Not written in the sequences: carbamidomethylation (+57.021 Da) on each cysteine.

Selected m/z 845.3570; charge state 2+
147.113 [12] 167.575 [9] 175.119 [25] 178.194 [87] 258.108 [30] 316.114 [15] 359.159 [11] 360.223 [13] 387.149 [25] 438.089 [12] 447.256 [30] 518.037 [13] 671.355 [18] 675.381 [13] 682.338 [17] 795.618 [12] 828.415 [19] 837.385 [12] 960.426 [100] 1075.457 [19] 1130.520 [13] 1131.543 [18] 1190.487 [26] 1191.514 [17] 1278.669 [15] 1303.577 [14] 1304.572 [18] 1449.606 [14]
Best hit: ADAELDDPESEDVER (90%)
Modified residues: none
Chemical formula: C67H104N18O33
Theoretical neutral mass: 1688.7013 Da
Precursor mass error: -1.1 ppm
Bonds covered: 6 of 14
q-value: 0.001
What each peak is: y(8) at 960.426 | b(3) at 258.108 | y(10) at 1190.487 | y(1) at 175.119 | b(4) at 387.149 | y(9) at 1075.457 | y(11) isotope at 1304.572 | int(DAE) at 316.114 | y(11) at 1303.577 | a(4) at 359.159

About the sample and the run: In terms of species, the sample is from Homo sapiens. Sample conditions: material: retinal pigment epithelium, organelle-enriched fraction; clinical group: early AMD (Minnesota Grading System stage 2). Protease for the digest: trypsin. Instrument of acquisition: Orbitrap Fusion Lumos.